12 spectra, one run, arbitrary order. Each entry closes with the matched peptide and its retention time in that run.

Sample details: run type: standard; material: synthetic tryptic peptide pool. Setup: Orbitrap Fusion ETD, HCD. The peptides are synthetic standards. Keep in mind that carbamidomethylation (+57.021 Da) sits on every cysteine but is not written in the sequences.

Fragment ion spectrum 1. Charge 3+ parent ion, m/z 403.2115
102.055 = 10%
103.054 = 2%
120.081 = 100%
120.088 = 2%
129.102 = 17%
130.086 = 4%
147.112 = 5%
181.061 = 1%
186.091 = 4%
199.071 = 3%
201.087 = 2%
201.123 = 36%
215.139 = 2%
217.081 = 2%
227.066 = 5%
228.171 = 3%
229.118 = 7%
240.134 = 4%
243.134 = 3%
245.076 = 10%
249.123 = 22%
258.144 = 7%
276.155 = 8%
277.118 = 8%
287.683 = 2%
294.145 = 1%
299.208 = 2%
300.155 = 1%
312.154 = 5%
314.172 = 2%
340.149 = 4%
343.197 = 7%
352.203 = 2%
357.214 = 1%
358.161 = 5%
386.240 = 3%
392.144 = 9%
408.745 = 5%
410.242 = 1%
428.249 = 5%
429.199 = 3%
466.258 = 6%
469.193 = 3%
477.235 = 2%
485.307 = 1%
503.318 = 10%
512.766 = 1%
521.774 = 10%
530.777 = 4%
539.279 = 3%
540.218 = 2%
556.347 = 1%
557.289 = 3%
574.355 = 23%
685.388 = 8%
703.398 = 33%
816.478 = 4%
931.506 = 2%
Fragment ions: 147.112 is y1 +K; 276.155 is y2 +E; 503.318 is y4 +VK; 574.355 is y5 +A; 287.683 is y5++; 703.398 is y6 +E; 352.203 is y6++; 816.478 is y7 +I; 408.745 is y7++; 931.506 is y8 +D; 466.258 is y8++; 530.777 is y9++ +E; 277.118 is b2 +FE; 392.144 is b3 +D; 129.102 is y1-H2O; 130.086 is y1-NH3; 258.144 is y2-H2O; 386.240 is y3-H2O; 485.307 is y4-H2O; 556.347 is y5-H2O; 685.388 is y6-H2O; 343.197 is y6-H2O++; 521.774 is y9-H2O++; 249.123 is a2; 201.087 is internal EA; 201.123 is internal DI-CO; 215.139 is internal IE-CO; 217.081 is internal ED-CO; 227.066 is internal ED-H2O; 228.171 is internal VK; 229.118 is internal DI; 243.134 is internal IE; 245.076 is internal ED; 299.208 is internal AVK; 300.155 is internal EAV; 314.172 is internal IEA; 340.149 is internal EDI-H2O; 357.214 is internal VKE; 358.161 is internal EDI; 428.249 is internal EAVK; 429.199 is internal DIEA; 102.055 is imm E; 120.081 is imm F
Match: FEDIEAVKEK (confidence 99%)
Retention time: 23.5 min

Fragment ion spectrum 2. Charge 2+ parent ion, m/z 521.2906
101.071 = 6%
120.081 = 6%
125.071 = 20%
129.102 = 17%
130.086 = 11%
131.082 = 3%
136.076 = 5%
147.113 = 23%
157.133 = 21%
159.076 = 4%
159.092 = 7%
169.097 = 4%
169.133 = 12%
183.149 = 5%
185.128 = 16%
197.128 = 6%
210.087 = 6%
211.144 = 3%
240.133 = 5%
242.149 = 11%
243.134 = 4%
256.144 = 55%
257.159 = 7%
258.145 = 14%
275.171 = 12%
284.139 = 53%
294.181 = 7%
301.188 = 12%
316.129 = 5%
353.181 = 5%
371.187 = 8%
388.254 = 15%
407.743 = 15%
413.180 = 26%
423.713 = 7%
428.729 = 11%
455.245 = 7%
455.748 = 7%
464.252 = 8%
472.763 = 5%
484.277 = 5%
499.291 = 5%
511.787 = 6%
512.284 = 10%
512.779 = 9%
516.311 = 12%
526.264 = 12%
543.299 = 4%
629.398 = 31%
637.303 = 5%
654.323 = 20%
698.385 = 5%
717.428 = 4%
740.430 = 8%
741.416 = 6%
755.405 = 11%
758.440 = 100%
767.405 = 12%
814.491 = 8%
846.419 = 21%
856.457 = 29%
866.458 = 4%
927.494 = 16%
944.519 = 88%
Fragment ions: 147.113 is y1 +K; 275.171 is y2 +Q; 388.254 is y3 +L; 516.311 is y4 +Q; 629.398 is y5 +L; 758.440 is y6 +E; 944.519 is y7 +W; 472.763 is y7++; 284.139 is b2 +PW; 413.180 is b3 +E; 526.264 is b4 +L; 654.323 is b5 +Q; 767.405 is b6 +L; 129.102 is y1-H2O; 130.086 is y1-NH3; 257.159 is y2-H2O; 258.145 is y2-NH3; 499.291 is y4-NH3; 740.430 is y6-H2O; 741.416 is y6-NH3; 927.494 is y7-NH3; 464.252 is y7-NH3++; 637.303 is b5-NH3; 256.144 is a2; 512.284 is parent-H2O++; 512.779 is parent-NH3++; 242.149 is internal LQ; 243.134 is internal EL; 316.129 is internal WE; 353.181 is internal ELQ-H2O; 371.187 is internal ELQ; 484.277 is internal ELQL; 101.071 is imm Q; 159.092 is imm W
Match: PWELQLQK (confidence 99%)
Retention time: 37.1 min

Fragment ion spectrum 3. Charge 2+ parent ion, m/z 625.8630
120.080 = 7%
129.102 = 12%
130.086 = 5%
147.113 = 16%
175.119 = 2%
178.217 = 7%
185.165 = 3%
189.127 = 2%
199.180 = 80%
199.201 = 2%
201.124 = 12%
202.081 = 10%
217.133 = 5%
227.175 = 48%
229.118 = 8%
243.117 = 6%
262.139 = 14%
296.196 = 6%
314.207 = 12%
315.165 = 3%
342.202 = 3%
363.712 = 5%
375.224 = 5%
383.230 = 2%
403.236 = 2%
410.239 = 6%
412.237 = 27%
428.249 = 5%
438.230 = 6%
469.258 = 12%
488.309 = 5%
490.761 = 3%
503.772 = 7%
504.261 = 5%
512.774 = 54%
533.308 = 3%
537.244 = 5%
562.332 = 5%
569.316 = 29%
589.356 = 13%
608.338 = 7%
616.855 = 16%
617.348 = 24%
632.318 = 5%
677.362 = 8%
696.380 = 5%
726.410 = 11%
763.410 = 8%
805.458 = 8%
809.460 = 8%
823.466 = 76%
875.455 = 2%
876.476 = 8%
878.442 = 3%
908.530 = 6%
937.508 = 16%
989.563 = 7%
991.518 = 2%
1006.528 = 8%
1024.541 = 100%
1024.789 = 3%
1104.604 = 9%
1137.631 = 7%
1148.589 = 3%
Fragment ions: 147.113 is y1 +K; 262.139 is y2 +D; 375.224 is y3 +L; 488.309 is y4 +L; 589.356 is y5 +T; 726.410 is y6 +H; 363.712 is y6++; 823.466 is y7 +P; 412.237 is y7++; 937.508 is y8 +N; 469.258 is y8++; 1024.541 is y9 +S; 512.774 is y9++; 1137.631 is y10 +L; 569.316 is y10++; 227.175 is b2 +LL; 314.207 is b3 +S; 428.249 is b4 +N; 763.410 is b7 +PHT; 1104.604 is b10 +LLD; 129.102 is y1-H2O; 130.086 is y1-NH3; 805.458 is y7-H2O; 403.236 is y7-H2O++; 1006.528 is y9-H2O; 503.772 is y9-H2O++; 504.261 is y9-NH3++; 296.196 is b3-H2O; 410.239 is b4-H2O; 199.180 is a2; 616.855 is parent-H2O++; 617.348 is parent-NH3++; 201.124 is internal LS; 202.081 is internal SN; 229.118 is internal LD; 315.165 is internal LSN; 342.202 is internal LLD; 562.332 is internal PHTLL; 677.362 is internal PHTLLD
Match: LLSNPHTLLDK (confidence 90%)
Retention time: 54.3 min

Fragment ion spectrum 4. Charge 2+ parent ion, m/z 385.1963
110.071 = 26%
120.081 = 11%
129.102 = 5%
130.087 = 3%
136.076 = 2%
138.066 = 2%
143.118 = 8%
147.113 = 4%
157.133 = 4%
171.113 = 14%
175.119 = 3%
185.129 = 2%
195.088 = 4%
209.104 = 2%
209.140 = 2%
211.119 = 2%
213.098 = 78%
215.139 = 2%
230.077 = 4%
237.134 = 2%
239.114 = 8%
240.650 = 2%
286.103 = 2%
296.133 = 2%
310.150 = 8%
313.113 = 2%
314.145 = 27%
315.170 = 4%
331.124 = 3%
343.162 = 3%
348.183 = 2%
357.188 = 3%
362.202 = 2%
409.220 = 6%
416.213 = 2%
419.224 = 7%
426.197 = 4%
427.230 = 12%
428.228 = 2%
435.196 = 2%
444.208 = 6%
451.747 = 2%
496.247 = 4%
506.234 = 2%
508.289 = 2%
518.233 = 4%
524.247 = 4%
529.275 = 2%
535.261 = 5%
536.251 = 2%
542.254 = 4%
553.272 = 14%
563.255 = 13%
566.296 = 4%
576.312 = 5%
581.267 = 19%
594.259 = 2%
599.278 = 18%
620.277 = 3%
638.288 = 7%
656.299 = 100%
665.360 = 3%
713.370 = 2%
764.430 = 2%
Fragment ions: 213.098 is y2 +HG; 314.145 is y3 +T; 427.230 is y4 +L; 542.254 is y5 +D; 599.278 is y6 +G; 656.299 is y7 +G; 171.113 is b2 +IG; 343.162 is b4 +GD; 195.088 is y2-H2O; 296.133 is y3-H2O; 409.220 is y4-H2O; 524.247 is y5-H2O; 581.267 is y6-H2O; 638.288 is y7-H2O; 143.118 is a2; 315.170 is a4; 211.119 is internal TH-CO; 215.139 is internal LT; 230.077 is internal GGD; 239.114 is internal TH; 110.071 is imm H; 428.228 is y4 isotope
Match: IGGDLTHG (confidence 99%)
Retention time: 18.8 min

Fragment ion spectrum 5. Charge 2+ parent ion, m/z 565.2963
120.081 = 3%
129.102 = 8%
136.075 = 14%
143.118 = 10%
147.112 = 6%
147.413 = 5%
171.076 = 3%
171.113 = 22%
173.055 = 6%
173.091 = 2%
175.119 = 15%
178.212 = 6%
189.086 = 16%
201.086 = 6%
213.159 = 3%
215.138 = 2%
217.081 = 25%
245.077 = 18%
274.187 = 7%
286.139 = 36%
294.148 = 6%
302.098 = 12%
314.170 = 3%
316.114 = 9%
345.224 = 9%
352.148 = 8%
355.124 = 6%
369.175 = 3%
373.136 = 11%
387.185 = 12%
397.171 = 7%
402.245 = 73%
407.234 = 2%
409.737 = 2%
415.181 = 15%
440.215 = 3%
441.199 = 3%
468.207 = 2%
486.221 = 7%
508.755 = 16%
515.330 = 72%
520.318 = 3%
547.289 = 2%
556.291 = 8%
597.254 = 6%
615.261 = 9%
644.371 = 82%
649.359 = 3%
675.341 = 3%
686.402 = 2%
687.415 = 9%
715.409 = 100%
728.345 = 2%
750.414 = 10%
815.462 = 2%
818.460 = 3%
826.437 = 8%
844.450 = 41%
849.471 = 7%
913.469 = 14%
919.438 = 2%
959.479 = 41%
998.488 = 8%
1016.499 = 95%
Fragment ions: 175.119 is y1 +R; 274.187 is y2 +V; 345.224 is y3 +A; 402.245 is y4 +G; 515.330 is y5 +L; 644.371 is y6 +E; 715.409 is y7 +A; 844.450 is y8 +E; 959.479 is y9 +D; 1016.499 is y10 +G; 508.755 is y10++; 171.113 is b2 +LG; 286.139 is b3 +D; 415.181 is b4 +E; 486.221 is b5 +A; 615.261 is b6 +E; 728.345 is b7 +L; 826.437 is y8-H2O; 998.488 is y10-H2O; 397.171 is b4-H2O; 468.207 is b5-H2O; 597.254 is b6-H2O; 143.118 is a2; 387.185 is a4; 556.291 is parent-H2O++; 173.055 is internal GD; 173.091 is internal EA-CO; 201.086 is internal EA; 217.081 is internal DE-CO; 245.077 is internal DE; 302.098 is internal GDE; 314.170 is internal AEL; 316.114 is internal DEA; 373.136 is internal GDEA
Match: LGDEAELGAVR (confidence 99%)
Retention time: 28.5 min

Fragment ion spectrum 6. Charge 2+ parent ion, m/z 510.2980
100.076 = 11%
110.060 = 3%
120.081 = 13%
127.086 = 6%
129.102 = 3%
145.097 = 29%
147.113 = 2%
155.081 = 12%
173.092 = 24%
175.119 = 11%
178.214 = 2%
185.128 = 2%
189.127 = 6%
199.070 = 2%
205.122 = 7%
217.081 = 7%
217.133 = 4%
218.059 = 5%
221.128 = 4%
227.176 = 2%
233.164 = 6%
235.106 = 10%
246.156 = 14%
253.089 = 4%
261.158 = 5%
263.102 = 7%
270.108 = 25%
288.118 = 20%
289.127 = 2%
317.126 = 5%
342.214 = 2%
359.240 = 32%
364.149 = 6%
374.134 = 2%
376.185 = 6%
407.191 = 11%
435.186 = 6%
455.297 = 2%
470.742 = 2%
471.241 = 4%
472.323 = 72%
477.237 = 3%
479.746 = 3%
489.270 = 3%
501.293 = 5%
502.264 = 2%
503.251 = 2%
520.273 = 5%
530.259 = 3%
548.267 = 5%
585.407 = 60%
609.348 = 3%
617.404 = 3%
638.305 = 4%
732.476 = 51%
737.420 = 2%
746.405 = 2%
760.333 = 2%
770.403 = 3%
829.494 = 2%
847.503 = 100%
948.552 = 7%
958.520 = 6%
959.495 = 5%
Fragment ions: 175.119 is y1 +R; 246.156 is y2 +A; 359.240 is y3 +L; 472.323 is y4 +L; 585.407 is y5 +L; 732.476 is y6 +F; 847.503 is y7 +D; 948.552 is y8 +T; 173.092 is b2 +AT; 288.118 is b3 +D; 435.186 is b4 +F; 548.267 is b5 +L; 342.214 is y3-NH3; 455.297 is y4-NH3; 829.494 is y7-H2O; 155.081 is b2-H2O; 270.108 is b3-H2O; 530.259 is b5-H2O; 145.097 is a2; 407.191 is a4; 520.273 is a5; 501.293 is parent-H2O++; 185.128 is internal LA; 199.070 is internal TD-H2O; 217.081 is internal TD; 227.176 is internal LL; 233.164 is internal FL-CO; 235.106 is internal DF-CO; 261.158 is internal FL; 263.102 is internal DF; 364.149 is internal TDF; 376.185 is internal DFL; 477.237 is internal TDFL; 489.270 is internal DFLL; 120.081 is imm F; 289.127 is b3 isotope
Match: ATDFLLLAR (confidence 99%)
Retention time: 45.0 min

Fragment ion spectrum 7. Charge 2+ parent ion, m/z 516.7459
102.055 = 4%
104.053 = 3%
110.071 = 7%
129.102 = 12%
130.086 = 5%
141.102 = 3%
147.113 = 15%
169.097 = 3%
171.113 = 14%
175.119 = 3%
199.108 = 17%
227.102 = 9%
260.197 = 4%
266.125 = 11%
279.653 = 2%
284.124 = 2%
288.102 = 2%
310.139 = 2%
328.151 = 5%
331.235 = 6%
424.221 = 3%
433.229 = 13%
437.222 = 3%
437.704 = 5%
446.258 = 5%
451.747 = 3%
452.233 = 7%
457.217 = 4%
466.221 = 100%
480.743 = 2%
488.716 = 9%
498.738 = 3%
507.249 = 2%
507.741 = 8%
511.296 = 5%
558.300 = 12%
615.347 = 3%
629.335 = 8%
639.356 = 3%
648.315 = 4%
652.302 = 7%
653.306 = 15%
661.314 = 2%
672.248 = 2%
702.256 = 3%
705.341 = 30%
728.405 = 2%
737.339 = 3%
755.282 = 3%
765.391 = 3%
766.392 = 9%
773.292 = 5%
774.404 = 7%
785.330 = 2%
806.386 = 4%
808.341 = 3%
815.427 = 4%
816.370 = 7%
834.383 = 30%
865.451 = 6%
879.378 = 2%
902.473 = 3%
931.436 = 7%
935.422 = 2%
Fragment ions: 147.113 is y1 +K; 260.197 is y2 +I; 331.235 is y3 +A; 446.258 is y4 +D; 648.315 is y6 +SD; 705.341 is y7 +G; 806.386 is y8 +T; 935.422 is y9 +E; 227.102 is b2 +PE; 328.151 is b3 +T; 702.256 is b7; 773.292 is b8 +A; 129.102 is y1-H2O; 130.086 is y1-NH3; 310.139 is b3-H2O; 755.282 is b8-H2O; 199.108 is a2; 507.741 is parent-H2O++; 102.055 is imm E
Match: PETGSDDAIK (confidence 99%)
Retention time: 14.8 min

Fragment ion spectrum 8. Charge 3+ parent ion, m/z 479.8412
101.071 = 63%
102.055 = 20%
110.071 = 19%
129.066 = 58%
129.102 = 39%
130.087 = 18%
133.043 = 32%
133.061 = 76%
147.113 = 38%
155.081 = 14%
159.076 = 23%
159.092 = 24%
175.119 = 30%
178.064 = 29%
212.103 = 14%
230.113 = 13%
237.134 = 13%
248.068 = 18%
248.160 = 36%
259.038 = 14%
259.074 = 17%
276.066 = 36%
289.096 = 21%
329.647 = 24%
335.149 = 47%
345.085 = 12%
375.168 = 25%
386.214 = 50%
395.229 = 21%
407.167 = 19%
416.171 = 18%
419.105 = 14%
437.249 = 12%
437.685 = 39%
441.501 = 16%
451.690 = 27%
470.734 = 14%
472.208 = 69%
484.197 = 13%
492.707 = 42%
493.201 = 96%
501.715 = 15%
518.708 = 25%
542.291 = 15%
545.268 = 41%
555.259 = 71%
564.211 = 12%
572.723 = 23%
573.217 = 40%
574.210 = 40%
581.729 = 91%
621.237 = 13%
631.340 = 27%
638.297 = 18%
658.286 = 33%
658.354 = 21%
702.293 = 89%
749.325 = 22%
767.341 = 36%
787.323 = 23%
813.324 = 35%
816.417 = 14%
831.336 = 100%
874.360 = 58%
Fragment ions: 175.119 is y1 +R; 335.149 is y2 +C; 472.208 is y3 +H; 658.286 is y4 +W; 329.647 is y4++; 787.323 is y5 +E; 874.360 is y6 +S; 437.685 is y6++; 501.715 is y7++ +Q; 581.729 is y8++ +C; 441.501 is y9+++ +C; 276.066 is b2 +DC; 492.707 is y7-H2O++; 493.201 is y7-NH3++; 572.723 is y8-H2O++; 573.217 is y8-NH3++; 248.068 is a2; 101.071 is imm Q; 102.055 is imm E; 110.071 is imm H; 133.043 is imm C(cam); 159.092 is imm W
Match: DCCQSEWHCR (confidence 99%)
Retention time: 16.1 min

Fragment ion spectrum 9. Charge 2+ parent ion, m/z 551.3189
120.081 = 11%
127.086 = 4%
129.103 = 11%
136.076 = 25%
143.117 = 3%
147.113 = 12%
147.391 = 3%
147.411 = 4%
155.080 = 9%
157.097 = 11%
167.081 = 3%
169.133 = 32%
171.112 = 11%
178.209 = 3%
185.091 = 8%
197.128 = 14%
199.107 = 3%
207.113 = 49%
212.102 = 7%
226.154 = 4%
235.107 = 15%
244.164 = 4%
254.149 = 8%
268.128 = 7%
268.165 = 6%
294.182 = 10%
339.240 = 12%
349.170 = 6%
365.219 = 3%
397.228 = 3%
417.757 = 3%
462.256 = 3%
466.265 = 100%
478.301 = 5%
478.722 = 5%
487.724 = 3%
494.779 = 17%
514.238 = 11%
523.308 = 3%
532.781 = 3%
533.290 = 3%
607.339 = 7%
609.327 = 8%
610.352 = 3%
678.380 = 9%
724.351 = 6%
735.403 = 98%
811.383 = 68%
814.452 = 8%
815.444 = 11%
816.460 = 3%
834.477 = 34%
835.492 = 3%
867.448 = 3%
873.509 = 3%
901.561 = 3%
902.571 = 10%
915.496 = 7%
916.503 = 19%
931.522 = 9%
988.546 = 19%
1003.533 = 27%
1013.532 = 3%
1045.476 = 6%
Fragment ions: 147.113 is y1 +K; 294.182 is y2 +F; 365.219 is y3 +A; 478.301 is y4 +L; 607.339 is y5 +E; 678.380 is y6 +A; 735.403 is y7 +G; 834.477 is y8 +V; 931.522 is y9 +P; 466.265 is y9++; 988.546 is y10 +G; 494.779 is y10++; 171.112 is b2 +LG; 268.165 is b3 +P; 129.103 is y1-H2O; 816.460 is y8-H2O; 143.117 is a2; 127.086 is internal GP-CO; 155.080 is internal GP; 157.097 is internal VG; 169.133 is internal PV-CO; 197.128 is internal PV; 254.149 is internal GPV; 120.081 is imm F; 835.492 is y8 isotope
Match: LGPVGAELAFK (confidence 99%)
Retention time: 40.2 min

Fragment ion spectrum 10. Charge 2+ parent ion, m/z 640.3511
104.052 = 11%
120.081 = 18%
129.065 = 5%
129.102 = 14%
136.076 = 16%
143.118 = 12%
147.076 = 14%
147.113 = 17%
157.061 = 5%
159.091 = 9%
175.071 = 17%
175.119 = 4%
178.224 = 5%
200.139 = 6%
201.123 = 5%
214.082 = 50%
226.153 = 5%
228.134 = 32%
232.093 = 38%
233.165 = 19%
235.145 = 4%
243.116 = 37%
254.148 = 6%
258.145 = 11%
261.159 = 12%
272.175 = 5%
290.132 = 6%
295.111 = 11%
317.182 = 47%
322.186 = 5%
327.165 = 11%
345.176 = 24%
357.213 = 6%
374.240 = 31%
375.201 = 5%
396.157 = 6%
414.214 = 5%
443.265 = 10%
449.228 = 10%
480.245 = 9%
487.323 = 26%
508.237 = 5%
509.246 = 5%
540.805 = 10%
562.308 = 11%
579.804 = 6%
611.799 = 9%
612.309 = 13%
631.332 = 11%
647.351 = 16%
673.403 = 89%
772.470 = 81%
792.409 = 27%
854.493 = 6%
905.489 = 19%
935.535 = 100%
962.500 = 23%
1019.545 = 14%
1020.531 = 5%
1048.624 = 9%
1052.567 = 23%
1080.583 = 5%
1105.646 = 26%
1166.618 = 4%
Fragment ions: 147.113 is y1 +K; 374.240 is y3 +NL; 487.323 is y4 +I; 673.403 is y5 +W; 772.470 is y6 +V; 935.535 is y7 +Y; 1048.624 is y8 +L; 1105.646 is y9 +G; 175.071 is b2 +SS; 232.093 is b3 +G; 345.176 is b4 +L; 508.237 is b5 +Y; 129.102 is y1-H2O; 357.213 is y3-NH3; 157.061 is b2-H2O; 214.082 is b3-H2O; 327.165 is b4-H2O; 147.076 is a2; 317.182 is a4; 480.245 is a5; 200.139 is internal IN-CO; 228.134 is internal IN; 258.145 is internal SGL; 414.214 is internal WIN; 562.308 is internal LYVW; 136.076 is imm Y; 159.091 is imm W
Match: SSGLYVWINLK (confidence 90%)
Retention time: 49.0 min

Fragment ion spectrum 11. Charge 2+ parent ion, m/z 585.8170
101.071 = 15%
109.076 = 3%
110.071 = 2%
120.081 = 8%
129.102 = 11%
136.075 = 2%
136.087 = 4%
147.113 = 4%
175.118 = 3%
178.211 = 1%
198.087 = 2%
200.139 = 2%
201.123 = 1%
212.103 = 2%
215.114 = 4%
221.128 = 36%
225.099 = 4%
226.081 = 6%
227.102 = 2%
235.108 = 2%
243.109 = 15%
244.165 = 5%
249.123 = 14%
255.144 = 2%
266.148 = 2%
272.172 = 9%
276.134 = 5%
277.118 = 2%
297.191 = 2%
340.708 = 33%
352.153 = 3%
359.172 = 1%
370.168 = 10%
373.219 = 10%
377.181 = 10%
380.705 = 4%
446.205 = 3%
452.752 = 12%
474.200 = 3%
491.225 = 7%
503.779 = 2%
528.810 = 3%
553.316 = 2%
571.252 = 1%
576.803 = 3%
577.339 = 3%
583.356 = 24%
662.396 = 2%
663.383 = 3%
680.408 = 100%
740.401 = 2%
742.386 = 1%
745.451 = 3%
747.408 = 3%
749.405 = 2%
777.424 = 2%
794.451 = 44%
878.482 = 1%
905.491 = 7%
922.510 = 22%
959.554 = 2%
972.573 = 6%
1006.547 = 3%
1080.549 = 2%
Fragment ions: 175.118 is y1 +R; 272.172 is y2 +P; 373.219 is y3 +T; 583.356 is y5 +PI; 680.408 is y6 +P; 340.708 is y6++; 794.451 is y7 +N; 922.510 is y8 +Q; 249.123 is b2 +TF; 377.181 is b3 +Q; 491.225 is b4 +N; 255.144 is y2-NH3; 662.396 is y6-H2O; 663.383 is y6-NH3; 777.424 is y7-NH3; 905.491 is y8-NH3; 452.752 is y8-H2O++; 359.172 is b3-H2O; 474.200 is b4-NH3; 571.252 is b5-NH3; 221.128 is a2; 212.103 is internal NP; 215.114 is internal QN-CO; 243.109 is internal QN; 276.134 is internal FQ; 101.071 is imm Q; 120.081 is imm F
Match: TFQNPPITPR (confidence 99%)
Retention time: 27.3 min

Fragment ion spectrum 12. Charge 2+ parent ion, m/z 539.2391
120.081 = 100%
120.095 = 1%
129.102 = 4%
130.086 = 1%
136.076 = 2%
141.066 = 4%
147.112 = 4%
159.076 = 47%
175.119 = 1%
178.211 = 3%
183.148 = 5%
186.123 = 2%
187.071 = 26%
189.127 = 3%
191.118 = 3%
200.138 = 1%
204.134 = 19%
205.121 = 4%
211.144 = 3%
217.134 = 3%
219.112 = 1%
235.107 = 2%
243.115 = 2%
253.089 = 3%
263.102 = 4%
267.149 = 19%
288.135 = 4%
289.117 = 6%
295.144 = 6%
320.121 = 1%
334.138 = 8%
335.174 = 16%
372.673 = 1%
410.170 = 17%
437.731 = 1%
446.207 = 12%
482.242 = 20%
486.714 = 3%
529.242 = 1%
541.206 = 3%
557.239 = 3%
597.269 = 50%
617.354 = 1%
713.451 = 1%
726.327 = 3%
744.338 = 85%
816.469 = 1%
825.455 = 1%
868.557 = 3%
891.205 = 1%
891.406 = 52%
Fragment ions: 147.112 is y1 +K; 204.134 is y2 +G; 335.174 is y3 +M; 482.242 is y4 +F; 597.269 is y5 +D; 744.338 is y6 +F; 372.673 is y6++; 891.406 is y7 +F; 446.207 is y7++; 187.071 is b2 +DA; 334.138 is b3 +F; 129.102 is y1-H2O; 130.086 is y1-NH3; 186.123 is y2-H2O; 726.327 is y6-H2O; 159.076 is a2; 191.118 is internal AF-CO; 219.112 is internal AF; 235.107 is internal FD-CO; 263.102 is internal FD; 267.149 is internal FF-CO; 295.144 is internal FF; 410.170 is internal FFD; 541.206 is internal FDFM; 557.239 is internal FFDF; 120.081 is imm F
Match: DAFFDFMGK (confidence 99%)
Retention time: 49.7 min